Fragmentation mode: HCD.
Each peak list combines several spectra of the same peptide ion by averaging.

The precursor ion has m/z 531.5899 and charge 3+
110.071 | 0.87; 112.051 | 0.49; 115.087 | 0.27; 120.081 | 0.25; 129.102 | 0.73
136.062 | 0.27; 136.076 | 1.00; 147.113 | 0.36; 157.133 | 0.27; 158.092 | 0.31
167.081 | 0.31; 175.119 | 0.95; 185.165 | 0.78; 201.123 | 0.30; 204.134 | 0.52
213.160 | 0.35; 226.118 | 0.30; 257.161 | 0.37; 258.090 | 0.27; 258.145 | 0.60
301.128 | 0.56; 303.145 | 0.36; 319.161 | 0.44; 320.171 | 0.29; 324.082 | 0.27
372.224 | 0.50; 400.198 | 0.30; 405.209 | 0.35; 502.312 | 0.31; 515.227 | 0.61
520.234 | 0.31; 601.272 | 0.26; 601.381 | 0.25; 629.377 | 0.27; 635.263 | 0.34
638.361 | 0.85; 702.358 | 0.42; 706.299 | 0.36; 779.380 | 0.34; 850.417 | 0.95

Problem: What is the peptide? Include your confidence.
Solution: YRPIVEEADDTER
How sure: 0.99

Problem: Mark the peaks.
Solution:
y1	175.119
y3	405.209
y4	520.234
y5	635.263
y6	706.299
b2	320.171
b5	629.377
y1-17	158.092
b2-17	303.145
b3-17	400.198
a5	601.381
immonium Y	136.076